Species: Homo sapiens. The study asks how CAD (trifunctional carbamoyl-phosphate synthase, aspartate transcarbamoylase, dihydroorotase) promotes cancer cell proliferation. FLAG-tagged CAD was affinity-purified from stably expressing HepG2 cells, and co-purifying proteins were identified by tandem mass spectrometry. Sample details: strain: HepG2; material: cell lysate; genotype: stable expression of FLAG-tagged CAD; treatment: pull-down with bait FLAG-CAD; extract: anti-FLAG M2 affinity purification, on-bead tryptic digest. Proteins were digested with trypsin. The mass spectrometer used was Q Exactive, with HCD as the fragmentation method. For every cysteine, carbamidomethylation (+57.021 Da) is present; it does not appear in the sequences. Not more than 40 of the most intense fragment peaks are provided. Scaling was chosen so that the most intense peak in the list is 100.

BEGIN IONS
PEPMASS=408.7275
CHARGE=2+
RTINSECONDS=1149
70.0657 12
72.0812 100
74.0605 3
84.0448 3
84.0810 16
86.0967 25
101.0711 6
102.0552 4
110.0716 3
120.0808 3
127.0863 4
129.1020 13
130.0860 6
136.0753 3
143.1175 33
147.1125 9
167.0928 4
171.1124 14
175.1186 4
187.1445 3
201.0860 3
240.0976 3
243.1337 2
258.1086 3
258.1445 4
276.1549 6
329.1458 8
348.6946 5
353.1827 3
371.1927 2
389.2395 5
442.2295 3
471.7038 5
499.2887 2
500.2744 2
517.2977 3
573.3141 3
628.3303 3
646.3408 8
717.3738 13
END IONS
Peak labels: y1 (147.1125), y2 (276.1549), y3 (389.2395), y4 (517.2977), y5 (646.3408), y6 (717.3738), b2 (171.1124), y1-H2O (129.1020), y1-NH3 (130.0860), y2-H2O (258.1445), y4-H2O (499.2887), y4-NH3 (500.2744), y5-H2O (628.3303), a2 (143.1175), internal AE (201.0860), internal EQ-H2O (240.0976), internal LE (243.1337), internal EQ (258.1086), internal AEQ (329.1458), internal EQL-H2O (353.1827), internal EQL (371.1927), internal AEQL (442.2295), V immonium (72.0812), E-H2O immonium (84.0448), K-NH3 immonium (84.0810), L/I immonium (86.0967), Q immonium (101.0711), E immonium (102.0552)
Putative IDs:
1. VAEQLEK, 99%
PTMs: none; Calculated monoisotopic mass: 815.4389 Da; Error: +1.9 ppm; Precursor neutral mass: 815.440 Da; Stretches of unproven order: none